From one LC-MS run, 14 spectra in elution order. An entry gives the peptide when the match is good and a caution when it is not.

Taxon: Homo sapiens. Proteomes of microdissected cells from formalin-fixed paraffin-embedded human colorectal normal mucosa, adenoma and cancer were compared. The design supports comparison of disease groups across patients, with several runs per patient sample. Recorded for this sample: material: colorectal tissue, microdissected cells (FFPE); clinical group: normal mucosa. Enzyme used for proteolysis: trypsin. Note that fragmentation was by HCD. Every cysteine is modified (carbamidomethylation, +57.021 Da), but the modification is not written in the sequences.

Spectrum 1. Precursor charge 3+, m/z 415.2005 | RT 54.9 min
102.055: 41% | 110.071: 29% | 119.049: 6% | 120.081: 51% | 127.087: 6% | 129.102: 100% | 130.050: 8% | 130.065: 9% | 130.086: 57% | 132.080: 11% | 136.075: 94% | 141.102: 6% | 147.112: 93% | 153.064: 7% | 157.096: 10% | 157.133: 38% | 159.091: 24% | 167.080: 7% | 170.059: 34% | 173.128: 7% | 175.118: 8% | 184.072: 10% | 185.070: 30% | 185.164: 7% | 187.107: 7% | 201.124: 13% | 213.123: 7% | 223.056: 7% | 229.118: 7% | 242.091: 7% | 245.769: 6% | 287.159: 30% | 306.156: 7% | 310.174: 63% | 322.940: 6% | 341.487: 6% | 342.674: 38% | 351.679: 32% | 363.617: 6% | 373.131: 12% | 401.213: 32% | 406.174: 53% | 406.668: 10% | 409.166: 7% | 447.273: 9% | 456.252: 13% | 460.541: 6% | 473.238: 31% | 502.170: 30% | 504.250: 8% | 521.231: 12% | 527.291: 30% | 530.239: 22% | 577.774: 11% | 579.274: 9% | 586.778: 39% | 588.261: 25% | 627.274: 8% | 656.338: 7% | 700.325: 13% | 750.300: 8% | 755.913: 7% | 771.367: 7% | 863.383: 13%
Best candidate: ALRADEN(deam)YYK
How sure: secure, 99%
Assigned peaks: 129.102 [y1-H2O], 136.075 [immonium Y], 147.112 [y1], 310.174 [y2], 130.086 [y1-NH3], 102.055 [immonium E], 586.778 [y9²⁺], 157.133 [a2], 473.238 [y3], 527.291 [b5], 588.261 [y4], 530.239 [y8²⁺], 456.252 [internal LRAD], 521.231 [y8-H2O²⁺], 577.774 [y9-H2O²⁺], 771.367 [b7], 656.338 [b6]

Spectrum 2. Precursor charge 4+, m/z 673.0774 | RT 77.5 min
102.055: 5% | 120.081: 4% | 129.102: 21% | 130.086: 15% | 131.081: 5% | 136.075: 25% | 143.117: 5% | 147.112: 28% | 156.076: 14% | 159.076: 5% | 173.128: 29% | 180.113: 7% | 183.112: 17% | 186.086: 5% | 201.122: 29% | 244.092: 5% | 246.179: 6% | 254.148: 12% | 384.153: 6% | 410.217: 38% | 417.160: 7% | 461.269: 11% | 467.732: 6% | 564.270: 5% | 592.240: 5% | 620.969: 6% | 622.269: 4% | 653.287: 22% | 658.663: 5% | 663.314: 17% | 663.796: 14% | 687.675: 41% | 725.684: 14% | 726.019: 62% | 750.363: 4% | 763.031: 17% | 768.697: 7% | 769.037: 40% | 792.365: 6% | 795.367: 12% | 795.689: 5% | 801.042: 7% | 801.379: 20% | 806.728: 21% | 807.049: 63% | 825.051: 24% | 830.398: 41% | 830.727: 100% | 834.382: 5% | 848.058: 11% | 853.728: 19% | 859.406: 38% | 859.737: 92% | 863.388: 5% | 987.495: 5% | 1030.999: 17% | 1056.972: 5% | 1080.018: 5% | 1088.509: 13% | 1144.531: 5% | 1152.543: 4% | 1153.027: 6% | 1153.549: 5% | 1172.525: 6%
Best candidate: ISANENSLAVRSTPAEDDSRDSQVK
How sure: secure, 99%
Assigned peaks: 830.727 [y23³⁺ isotope], 859.737 [y24³⁺ isotope], 687.675 [y19³⁺], 830.398 [y23³⁺], 410.217 [y7²⁺], 859.406 [y24³⁺], 201.122 [b2], 173.128 [a2], 147.112 [y1], 806.728 [y22³⁺], 129.102 [y1-H2O], 1030.999 [y19²⁺], 183.112 [b2-H2O], 130.086 [y1-NH3], 725.684 [y20³⁺], 254.148 [b3-H2O], 461.269 [y4], 768.697 [y21³⁺], 246.179 [y2], 467.732 [y8²⁺], 620.969 [y17³⁺], 564.270 [y15³⁺], 658.663 [y18³⁺], 987.495 [y18²⁺], 102.055 [immonium E], 1152.543 [y21²⁺]

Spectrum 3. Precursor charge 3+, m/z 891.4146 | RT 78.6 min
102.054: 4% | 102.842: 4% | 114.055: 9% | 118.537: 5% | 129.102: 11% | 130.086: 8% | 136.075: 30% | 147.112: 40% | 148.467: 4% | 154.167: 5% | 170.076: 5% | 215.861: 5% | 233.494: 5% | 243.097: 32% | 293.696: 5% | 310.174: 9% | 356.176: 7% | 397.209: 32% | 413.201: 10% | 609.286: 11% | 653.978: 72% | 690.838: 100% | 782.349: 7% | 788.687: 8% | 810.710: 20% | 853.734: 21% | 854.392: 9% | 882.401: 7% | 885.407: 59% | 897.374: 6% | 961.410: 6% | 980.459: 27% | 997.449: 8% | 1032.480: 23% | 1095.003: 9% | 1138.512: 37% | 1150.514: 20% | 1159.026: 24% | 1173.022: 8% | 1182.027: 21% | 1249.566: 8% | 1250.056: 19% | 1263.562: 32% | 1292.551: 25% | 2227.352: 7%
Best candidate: (ac)-AELGAGGDGHRGGDGAVRSETAPDSYK
How sure: probable, 90%
Assigned peaks: 690.838 [y13²⁺], 885.407 [prec-H2O³⁺], 147.112 [y1], 1138.512 [b24²⁺], 1263.562 [b26²⁺], 397.209 [y3], 243.097 [b2], 136.075 [immonium Y], 980.459 [y19²⁺], 1292.551 [b14], 1159.026 [y24²⁺], 1032.480 [b22²⁺], 1182.027 [b25²⁺], 853.734 [y26³⁺], 810.710 [y25³⁺], 1150.514 [y24-NH3²⁺], 129.102 [y1-H2O], 609.286 [y5], 413.201 [b4], 1095.003 [y22²⁺], 310.174 [y2], 114.055 [b1], 997.449 [y9], 1173.022 [b25-H2O²⁺], 130.086 [y1-NH3], 356.176 [b3], 102.054 [immonium E]

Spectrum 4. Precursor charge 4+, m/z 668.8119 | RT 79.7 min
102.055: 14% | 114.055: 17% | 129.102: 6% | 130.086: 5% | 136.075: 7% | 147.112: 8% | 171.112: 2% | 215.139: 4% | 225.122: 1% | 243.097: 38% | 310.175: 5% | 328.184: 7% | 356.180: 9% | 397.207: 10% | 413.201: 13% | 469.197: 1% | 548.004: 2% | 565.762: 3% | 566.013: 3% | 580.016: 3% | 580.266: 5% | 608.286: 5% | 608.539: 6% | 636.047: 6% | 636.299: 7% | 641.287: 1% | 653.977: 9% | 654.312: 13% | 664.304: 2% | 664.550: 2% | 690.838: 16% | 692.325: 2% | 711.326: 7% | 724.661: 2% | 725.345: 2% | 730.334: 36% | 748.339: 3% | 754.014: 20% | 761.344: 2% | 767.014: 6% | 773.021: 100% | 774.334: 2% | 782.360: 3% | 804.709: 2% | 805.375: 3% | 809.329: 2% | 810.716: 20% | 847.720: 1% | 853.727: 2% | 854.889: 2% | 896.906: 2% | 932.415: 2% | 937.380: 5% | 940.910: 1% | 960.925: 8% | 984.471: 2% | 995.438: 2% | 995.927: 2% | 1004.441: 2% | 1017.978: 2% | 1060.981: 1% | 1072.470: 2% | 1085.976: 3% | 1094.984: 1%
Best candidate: (ac)-AELGAGGDGHRGGDGAVRSETAPDSYK
How sure: secure, 99%
Assigned peaks: 773.021 [y24³⁺], 243.097 [b2], 730.334 [y22³⁺], 754.014 [y23³⁺], 810.716 [y25³⁺], 114.055 [b1], 690.838 [y13²⁺], 102.055 [immonium E], 654.312 [y19³⁺ isotope], 413.201 [b4], 397.207 [y3], 653.977 [y19³⁺], 356.180 [b3], 147.112 [y1], 136.075 [immonium Y], 711.326 [y21³⁺], 328.184 [a3], 129.102 [y1-H2O], 608.539 [y25⁴⁺ isotope], 608.286 [y25⁴⁺], 130.086 [y1-NH3], 580.266 [b7-H2O], 310.175 [y2], 805.375 [y16²⁺], 580.016 [y24⁴⁺], 664.550 [prec-NH3⁴⁺], 692.325 [y20³⁺], 853.727 [y26³⁺], 171.112 [internal LG], 664.304 [prec-H2O⁴⁺]

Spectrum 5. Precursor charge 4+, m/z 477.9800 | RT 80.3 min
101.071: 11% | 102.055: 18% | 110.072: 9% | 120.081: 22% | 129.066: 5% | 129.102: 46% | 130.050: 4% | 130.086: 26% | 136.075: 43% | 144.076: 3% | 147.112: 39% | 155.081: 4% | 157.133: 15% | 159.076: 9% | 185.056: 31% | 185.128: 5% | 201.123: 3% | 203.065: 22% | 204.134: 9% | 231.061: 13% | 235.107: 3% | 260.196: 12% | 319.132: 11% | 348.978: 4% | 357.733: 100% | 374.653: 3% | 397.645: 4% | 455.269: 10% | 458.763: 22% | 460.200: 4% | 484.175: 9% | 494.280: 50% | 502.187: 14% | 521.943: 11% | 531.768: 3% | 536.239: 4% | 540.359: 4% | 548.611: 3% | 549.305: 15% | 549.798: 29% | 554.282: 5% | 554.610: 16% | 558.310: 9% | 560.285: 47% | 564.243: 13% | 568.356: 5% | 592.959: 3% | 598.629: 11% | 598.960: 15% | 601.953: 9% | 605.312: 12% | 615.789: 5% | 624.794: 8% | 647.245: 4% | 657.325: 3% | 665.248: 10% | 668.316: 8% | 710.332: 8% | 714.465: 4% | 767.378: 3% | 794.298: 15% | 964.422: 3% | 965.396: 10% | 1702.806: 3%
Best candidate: DDDRYEQASDVRAQLK
How sure: secure, 99%
Assigned peaks: 357.733 [y6²⁺], 494.280 [y9²⁺], 560.285 [y14³⁺], 129.102 [y1-H2O], 136.075 [immonium Y], 147.112 [y1], 549.798 [y10-NH3²⁺], 130.086 [y1-NH3], 203.065 [a2], 458.763 [y8²⁺], 102.055 [immonium E], 794.298 [b6], 598.960 [y15³⁺ isotope], 549.305 [y10-H2O²⁺], 502.187 [b4], 231.061 [b2], 564.243 [internal DRYE], 260.196 [y2], 598.629 [y15³⁺], 521.943 [y13³⁺], 101.071 [immonium Q], 665.248 [b5], 455.269 [internal VRAQ], 558.310 [y10²⁺], 159.076 [internal AS], 484.175 [b4-H2O], 714.465 [y6], 647.245 [b5-H2O], 397.645 [b6²⁺]

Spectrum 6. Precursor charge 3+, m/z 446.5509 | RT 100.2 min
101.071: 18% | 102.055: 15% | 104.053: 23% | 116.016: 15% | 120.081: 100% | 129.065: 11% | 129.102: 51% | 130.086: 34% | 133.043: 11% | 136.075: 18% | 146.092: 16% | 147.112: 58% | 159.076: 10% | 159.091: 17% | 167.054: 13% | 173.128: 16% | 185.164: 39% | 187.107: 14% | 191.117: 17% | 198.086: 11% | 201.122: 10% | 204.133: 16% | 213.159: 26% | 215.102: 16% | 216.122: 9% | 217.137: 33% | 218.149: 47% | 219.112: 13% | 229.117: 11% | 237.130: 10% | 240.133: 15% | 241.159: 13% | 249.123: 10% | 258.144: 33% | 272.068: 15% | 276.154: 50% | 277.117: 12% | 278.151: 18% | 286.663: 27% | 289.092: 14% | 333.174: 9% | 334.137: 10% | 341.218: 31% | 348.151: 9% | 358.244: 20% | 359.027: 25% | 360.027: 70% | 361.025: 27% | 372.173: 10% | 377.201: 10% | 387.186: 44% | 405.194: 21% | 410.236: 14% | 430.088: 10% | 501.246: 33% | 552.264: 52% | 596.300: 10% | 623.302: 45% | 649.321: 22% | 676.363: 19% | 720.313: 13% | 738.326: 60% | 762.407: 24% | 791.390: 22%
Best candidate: LVQCVDAFEEK
How sure: secure, 99%
Assigned peaks: 120.081 [immonium F], 738.326 [y6], 147.112 [y1], 552.264 [y4], 129.102 [y1-H2O], 276.154 [y2], 623.302 [y5], 387.186 [y3-H2O], 185.164 [a2], 130.086 [y1-NH3], 501.246 [b4], 258.144 [y2-H2O], 341.218 [b3], 213.159 [b2], 405.194 [y3], 101.071 [immonium Q], 191.117 [internal AF-CO], 215.102 [internal VD], 102.055 [immonium E], 187.107 [internal VD-CO], 720.313 [y6-H2O], 219.112 [internal AF], 277.117 [internal FE], 133.043 [immonium C(cam)], 334.137 [internal DAF], 249.123 [internal FE-CO], 348.151 [internal AFE]

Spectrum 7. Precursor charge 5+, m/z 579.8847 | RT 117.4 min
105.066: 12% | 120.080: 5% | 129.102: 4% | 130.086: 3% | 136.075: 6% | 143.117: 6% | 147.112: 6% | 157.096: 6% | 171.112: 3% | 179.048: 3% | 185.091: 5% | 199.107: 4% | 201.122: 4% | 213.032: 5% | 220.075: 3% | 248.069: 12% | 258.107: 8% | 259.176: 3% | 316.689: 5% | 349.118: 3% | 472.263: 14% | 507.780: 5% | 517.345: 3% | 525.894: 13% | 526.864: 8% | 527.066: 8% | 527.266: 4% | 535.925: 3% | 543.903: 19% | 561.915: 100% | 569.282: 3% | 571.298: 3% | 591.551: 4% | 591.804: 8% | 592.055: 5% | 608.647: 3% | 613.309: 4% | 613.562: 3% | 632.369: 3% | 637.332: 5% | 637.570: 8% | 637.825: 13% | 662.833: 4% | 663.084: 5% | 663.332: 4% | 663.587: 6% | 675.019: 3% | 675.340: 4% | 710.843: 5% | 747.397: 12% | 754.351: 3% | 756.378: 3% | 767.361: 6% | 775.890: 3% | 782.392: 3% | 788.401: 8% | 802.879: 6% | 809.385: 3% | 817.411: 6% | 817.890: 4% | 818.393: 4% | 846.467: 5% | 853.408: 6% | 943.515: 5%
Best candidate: SCTPSPDQISHRASLEDAPVDDLTRK
How sure: secure, 99%
Assigned peaks: 472.263 [y8²⁺], 248.069 [b2], 747.397 [y6], 788.401 [y21³⁺], 817.411 [y22³⁺], 147.112 [y1], 943.515 [y8], 316.689 [y5²⁺], 846.467 [y7], 507.780 [y9²⁺], 637.332 [y17³⁺], 129.102 [y1-H2O], 632.369 [y5], 220.075 [a2], 259.176 [y4²⁺], 675.019 [y18³⁺], 130.086 [y1-NH3], 517.345 [y4], 756.378 [y14-H2O²⁺], 349.118 [b3]

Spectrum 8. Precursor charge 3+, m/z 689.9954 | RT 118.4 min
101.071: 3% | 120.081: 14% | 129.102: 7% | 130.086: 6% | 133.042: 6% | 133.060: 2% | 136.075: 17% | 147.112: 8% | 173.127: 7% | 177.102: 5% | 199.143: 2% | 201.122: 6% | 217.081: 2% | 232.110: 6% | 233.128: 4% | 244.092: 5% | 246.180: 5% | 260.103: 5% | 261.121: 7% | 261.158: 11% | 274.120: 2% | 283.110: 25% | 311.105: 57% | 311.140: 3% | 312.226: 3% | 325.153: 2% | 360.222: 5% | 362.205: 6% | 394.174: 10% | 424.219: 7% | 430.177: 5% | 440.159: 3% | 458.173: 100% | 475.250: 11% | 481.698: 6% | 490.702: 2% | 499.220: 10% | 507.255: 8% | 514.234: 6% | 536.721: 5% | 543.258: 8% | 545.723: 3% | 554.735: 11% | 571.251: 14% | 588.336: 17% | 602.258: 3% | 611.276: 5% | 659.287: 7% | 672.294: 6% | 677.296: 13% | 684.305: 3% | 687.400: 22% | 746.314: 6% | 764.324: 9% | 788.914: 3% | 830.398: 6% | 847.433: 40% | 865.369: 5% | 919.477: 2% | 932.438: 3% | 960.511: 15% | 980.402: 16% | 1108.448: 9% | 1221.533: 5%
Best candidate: EGRGNYSTDQLCVLDNVK
How sure: secure, 99%
Assigned peaks: 847.433 [y7], 687.400 [y6], 588.336 [y5], 136.075 [immonium Y], 980.402 [b9], 960.511 [y8], 677.296 [b6], 475.250 [y4], 554.735 [b10²⁺], 1108.448 [b10], 764.324 [b7], 147.112 [y1], 424.219 [y7²⁺], 659.287 [b6-H2O], 129.102 [y1-H2O], 133.042 [immonium C(cam)], 232.110 [internal CV-CO], 130.086 [y1-NH3], 746.314 [b7-H2O], 481.698 [b9-H2O²⁺], 830.398 [y7-NH3], 514.234 [b5], 244.092 [internal DQ], 611.276 [b11²⁺], 260.103 [internal CV], 246.180 [y2], 360.222 [y3], 865.369 [b8], 1221.533 [b11], 684.305 [prec-NH3³⁺], 602.258 [b11-H2O²⁺], 101.071 [immonium Q], 545.723 [b10-H2O²⁺], 932.438 [y16-H2O²⁺], 217.081 [internal TD], 274.120 [internal LC], 490.702 [b9²⁺]

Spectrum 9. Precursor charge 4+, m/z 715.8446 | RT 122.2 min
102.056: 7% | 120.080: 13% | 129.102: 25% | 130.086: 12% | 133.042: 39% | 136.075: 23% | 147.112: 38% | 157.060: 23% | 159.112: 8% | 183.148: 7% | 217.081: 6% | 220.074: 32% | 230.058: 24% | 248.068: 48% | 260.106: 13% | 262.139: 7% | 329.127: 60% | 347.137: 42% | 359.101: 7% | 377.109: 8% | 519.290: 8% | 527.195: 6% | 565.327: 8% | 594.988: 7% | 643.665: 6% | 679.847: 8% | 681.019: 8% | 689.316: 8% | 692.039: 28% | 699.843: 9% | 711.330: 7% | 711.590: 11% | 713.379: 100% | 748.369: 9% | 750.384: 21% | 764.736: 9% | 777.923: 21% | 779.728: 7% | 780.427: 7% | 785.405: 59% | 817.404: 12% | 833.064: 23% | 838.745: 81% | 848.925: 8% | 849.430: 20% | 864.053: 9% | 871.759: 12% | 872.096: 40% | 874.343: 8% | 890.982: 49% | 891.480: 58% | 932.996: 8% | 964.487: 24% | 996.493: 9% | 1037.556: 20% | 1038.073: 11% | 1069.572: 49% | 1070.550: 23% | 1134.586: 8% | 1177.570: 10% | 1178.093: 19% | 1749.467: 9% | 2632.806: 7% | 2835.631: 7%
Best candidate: CSVCSEPIM(ox)PEPGRDETVRVVALDK
How sure: probable, 90%
Assigned peaks: 713.379 [y19³⁺], 838.745 [y22³⁺], 329.127 [b3-H2O], 785.405 [y21³⁺], 891.480 [y16²⁺ isotope], 1069.572 [y19²⁺], 890.982 [y16²⁺], 248.068 [b2], 347.137 [b3], 133.042 [a1], 147.112 [y1], 220.074 [a2], 129.102 [y1-H2O], 230.058 [b2-H2O], 964.487 [y17²⁺], 777.923 [y14²⁺], 260.106 [internal VC], 130.086 [y1-NH3], 871.759 [y23³⁺], 711.590 [prec-NH3⁴⁺], 699.843 [prec-CH4SO⁴⁺], 377.109 [internal CSE], 681.019 [y18³⁺], 565.327 [y10²⁺], 262.139 [y2], 359.101 [internal CSE-H2O], 711.330 [prec-H2O⁴⁺], 102.056 [immonium E], 217.081 [internal SE]

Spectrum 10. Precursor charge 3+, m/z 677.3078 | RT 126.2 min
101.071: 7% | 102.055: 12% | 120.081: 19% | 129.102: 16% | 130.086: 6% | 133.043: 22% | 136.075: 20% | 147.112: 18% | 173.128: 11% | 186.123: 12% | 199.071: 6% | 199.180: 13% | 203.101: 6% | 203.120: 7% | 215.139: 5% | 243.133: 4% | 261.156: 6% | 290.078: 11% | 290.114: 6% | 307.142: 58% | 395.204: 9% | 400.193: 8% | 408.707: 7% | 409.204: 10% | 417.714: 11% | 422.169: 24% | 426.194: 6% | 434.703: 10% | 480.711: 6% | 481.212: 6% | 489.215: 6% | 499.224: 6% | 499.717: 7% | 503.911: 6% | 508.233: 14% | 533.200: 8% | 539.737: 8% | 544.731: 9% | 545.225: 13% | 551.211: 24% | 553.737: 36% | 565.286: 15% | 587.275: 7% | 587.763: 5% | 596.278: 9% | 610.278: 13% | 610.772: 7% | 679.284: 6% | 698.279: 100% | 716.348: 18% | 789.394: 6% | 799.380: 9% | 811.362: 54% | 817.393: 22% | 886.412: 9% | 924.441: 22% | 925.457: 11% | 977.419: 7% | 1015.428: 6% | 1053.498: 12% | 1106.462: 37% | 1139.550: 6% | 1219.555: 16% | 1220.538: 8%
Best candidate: LGMRGSNTCELIFEDCK
How sure: secure, 99%
Assigned peaks: 698.279 [y5], 307.142 [y2], 811.362 [y6], 1106.462 [b10], 553.737 [b10²⁺], 551.211 [y4], 422.169 [y3], 924.441 [y7], 817.393 [b8], 133.043 [immonium C(cam)], 120.081 [immonium F], 716.348 [b7], 147.112 [y1], 129.102 [y1-H2O], 1219.555 [b11], 610.278 [b11²⁺], 545.225 [b10-NH3²⁺], 102.055 [immonium E], 1053.498 [y8], 290.078 [internal CE], 409.204 [b8²⁺], 799.380 [b8-H2O], 544.731 [b10-H2O²⁺], 533.200 [y4-H2O], 400.193 [b8-H2O²⁺], 977.419 [b9], 290.114 [y2-NH3], 789.394 [a8], 261.156 [internal IF], 489.215 [b9²⁺], 130.086 [y1-NH3], 215.139 [internal EL-CO], 243.133 [internal EL]

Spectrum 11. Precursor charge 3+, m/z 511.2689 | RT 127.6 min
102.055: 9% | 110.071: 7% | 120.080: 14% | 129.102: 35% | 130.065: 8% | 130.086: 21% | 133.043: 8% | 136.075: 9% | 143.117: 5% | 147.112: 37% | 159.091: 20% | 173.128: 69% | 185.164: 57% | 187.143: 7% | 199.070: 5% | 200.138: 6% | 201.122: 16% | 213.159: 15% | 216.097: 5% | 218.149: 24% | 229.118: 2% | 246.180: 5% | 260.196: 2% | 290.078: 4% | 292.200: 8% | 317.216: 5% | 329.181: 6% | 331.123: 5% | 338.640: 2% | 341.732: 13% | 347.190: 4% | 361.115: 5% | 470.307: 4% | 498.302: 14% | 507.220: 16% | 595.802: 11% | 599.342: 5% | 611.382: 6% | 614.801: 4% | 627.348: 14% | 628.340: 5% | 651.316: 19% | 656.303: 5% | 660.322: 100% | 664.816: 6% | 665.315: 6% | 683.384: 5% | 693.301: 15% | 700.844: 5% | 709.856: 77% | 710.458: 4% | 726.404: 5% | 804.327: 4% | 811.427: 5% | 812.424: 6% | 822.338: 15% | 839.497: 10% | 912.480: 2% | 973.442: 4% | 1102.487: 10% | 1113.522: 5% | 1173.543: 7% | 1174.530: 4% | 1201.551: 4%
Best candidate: LVERLVEWCEAK
How sure: secure, 99%
Assigned peaks: 660.322 [y10²⁺], 709.856 [y11²⁺], 185.164 [a2], 147.112 [y1], 129.102 [y1-H2O], 218.149 [y2], 130.086 [y1-NH3], 159.091 [immonium W], 651.316 [y10-H2O²⁺], 507.220 [y4], 201.122 [y2-NH3], 213.159 [b2], 822.338 [y6], 693.301 [y5], 498.302 [b4], 595.802 [y9²⁺], 839.497 [b7], 102.055 [immonium E], 133.043 [immonium C(cam)], 200.138 [y2-H2O], 611.382 [b5], 329.181 [y3-H2O], 700.844 [y11-H2O²⁺], 361.115 [internal CEA], 804.327 [y6-H2O], 290.078 [internal CE], 710.458 [b6], 470.307 [a4], 347.190 [y3], 229.118 [internal VE], 338.640 [y5-NH3²⁺]

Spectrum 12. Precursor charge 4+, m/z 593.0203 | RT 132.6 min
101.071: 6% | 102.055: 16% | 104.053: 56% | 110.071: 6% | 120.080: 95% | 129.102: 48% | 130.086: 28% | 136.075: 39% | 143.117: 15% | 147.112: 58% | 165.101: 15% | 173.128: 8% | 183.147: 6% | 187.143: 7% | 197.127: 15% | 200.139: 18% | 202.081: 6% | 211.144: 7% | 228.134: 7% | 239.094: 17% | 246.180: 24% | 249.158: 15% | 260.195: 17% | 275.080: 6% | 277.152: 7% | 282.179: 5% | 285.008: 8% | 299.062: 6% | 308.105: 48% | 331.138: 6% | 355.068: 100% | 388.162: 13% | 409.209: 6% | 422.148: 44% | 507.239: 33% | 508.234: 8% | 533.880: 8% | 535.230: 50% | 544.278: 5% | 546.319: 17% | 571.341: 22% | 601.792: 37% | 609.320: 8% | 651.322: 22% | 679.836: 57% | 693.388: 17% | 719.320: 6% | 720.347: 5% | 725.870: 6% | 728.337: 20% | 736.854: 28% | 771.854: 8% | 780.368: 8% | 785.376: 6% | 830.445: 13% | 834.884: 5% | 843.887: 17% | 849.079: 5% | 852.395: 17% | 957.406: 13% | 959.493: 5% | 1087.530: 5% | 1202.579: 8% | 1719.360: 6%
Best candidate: FCNIMGSSNGVDQEHFSNVVK
How sure: secure, 99%
Assigned peaks: 120.080 [immonium F], 147.112 [y1], 679.836 [y12²⁺], 104.053 [immonium M], 535.230 [b4], 129.102 [y1-H2O], 308.105 [b2], 422.148 [b3], 601.792 [y10²⁺], 507.239 [a4], 736.854 [y13²⁺], 130.086 [y1-NH3], 246.180 [y2], 651.322 [y11²⁺], 728.337 [y13-NH3²⁺], 200.139 [internal NI-CO], 546.319 [y5], 693.388 [y6], 852.395 [y16²⁺], 843.887 [y16-NH3²⁺], 102.055 [immonium E], 830.445 [y7], 388.162 [internal CNI], 771.854 [y14-NH3²⁺], 1202.579 [y10], 780.368 [y14²⁺], 173.128 [y3²⁺], 228.134 [internal NI], 101.071 [immonium Q], 202.081 [internal SN], 110.071 [immonium H], 275.080 [internal CN], 959.493 [y8], 544.278 [y9²⁺]

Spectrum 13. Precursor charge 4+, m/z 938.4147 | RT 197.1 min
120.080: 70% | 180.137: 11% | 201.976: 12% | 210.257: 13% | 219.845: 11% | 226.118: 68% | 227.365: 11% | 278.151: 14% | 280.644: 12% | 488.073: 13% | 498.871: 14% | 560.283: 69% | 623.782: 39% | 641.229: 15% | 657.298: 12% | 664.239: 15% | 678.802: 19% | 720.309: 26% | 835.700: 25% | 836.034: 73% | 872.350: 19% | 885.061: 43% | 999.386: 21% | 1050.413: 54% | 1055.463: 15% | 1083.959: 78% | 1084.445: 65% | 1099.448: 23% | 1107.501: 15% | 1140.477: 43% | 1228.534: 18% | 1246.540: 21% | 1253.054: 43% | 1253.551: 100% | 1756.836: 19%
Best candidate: EGSCPQVNINFPQLGLCRDQCQVDSQCPGQMK
How sure: uncertain, 60%
Assigned peaks: 1253.551 [y21²⁺ isotope], 1083.959 [y18²⁺], 836.034 [y21³⁺ isotope], 120.080 [immonium F], 560.283 [y5], 1050.413 [y9], 1253.054 [y21²⁺], 1140.477 [y19²⁺], 720.309 [y6], 835.700 [y21³⁺], 1246.540 [b11], 872.350 [b8], 1228.534 [b11-H2O], 641.229 [b6-H2O], 278.151 [y2], 280.644 [y5²⁺]

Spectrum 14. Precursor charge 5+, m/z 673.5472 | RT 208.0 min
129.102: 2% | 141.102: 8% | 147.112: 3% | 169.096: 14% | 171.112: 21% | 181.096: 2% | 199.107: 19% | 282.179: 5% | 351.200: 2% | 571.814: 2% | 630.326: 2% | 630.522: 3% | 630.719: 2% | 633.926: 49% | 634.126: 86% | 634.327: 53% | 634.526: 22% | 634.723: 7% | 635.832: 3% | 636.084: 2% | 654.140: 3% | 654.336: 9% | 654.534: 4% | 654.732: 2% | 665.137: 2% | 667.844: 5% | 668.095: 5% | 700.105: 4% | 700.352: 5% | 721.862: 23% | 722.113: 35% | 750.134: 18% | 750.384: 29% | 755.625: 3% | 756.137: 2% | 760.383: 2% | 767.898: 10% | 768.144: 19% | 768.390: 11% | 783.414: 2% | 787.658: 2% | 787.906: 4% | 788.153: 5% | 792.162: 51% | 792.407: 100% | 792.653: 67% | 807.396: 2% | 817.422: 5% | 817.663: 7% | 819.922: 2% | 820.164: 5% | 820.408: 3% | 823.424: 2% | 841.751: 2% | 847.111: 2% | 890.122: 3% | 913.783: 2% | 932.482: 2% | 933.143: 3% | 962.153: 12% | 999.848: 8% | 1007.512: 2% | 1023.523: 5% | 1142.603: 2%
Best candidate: PTPALSEEASSSSIRERPPEEVAARLAQQEK
How sure: probable, 90%
Assigned peaks: 634.126 [y29⁵⁺ isotope], 634.327 [y29⁵⁺ 2nd isotope], 633.926 [y29⁵⁺], 634.526 [y29⁵⁺ 3rd isotope], 171.112 [a2], 199.107 [b2], 962.153 [y26³⁺], 654.336 [y30⁵⁺ isotope], 999.848 [y27³⁺], 1023.523 [y28³⁺], 654.534 [y30⁵⁺ 2nd isotope], 654.140 [y30⁵⁺], 147.112 [y1], 890.122 [y24³⁺], 933.143 [y25³⁺], 129.102 [y1-H2O], 847.111 [y23³⁺], 807.396 [b8-H2O], 783.414 [y14²⁺], 654.732 [y30⁵⁺ 3rd isotope], 823.424 [y22³⁺], 181.096 [b2-H2O]